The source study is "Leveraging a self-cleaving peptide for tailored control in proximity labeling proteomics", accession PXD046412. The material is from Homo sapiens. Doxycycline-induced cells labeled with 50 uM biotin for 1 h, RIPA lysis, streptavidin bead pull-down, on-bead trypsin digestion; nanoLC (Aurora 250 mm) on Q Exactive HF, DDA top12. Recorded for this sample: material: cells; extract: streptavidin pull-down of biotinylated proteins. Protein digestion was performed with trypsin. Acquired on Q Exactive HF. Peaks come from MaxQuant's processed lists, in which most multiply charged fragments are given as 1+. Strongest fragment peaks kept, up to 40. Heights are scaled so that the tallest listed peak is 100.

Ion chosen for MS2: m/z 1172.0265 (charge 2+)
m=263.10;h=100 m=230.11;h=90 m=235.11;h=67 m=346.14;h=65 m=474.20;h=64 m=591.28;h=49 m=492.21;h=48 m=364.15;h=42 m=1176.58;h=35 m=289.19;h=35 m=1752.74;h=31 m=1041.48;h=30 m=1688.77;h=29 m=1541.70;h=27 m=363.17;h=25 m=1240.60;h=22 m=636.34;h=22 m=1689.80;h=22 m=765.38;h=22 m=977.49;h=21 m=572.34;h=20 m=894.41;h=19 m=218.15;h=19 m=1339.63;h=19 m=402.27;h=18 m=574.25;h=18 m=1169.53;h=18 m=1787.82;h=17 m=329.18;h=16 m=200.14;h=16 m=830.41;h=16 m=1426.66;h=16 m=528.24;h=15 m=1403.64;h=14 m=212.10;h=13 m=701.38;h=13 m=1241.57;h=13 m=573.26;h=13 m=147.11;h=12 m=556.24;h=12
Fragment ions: 147.11 [y1 +K] | 218.15 [y2 +A] | 289.19 [y3 +A] | 402.27 [y4 +I] | 636.34 [y6 +SM(+15.99)] | 765.38 [y7 +E] | 894.41 [y8 +E] | 1041.48 [y9 +F] | 1169.53 [y10 +Q] | 1240.60 [y11 +A] | 1403.64 [y12 +Y] | 263.10 [b2 +DF] | 364.15 [b3 +T] | 492.21 [b4 +Q] | 591.28 [b5 +V] | 200.14 [y2-H2O] | 572.34 [y6-CH4SO] | 701.38 [y7-CH4SO] | 977.49 [y9-CH4SO] | 1176.58 [y11-CH4SO] | 1688.77 [y15-CH4SO] | 346.14 [b3-H2O] | 474.20 [b4-H2O] | 573.26 [b5-H2O] | 574.25 [b5-NH3] | 235.11 [a2] | 212.10 [int. TQ-H2O] | 230.11 [int. TQ] | 329.18 [int. TQV] | 363.17 [int. YAQ]
Interpretation: DFTQVFDSYAQFEESM(+15.99)IAAK 0.99
Modified residues: oxidation on M16
Formula: C105H151N23O36S
Calculated mass: 2342.0413 Da
Mass error: -1.2 ppm
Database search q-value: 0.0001
Protein: Pre-mRNA-splicing factor SYF1 (XAB2, Q9HCS7)
Measured neutral mass: 2342.038 Da
Order not fixed by the main ion series: D1-F2, F6-S8, S15-M16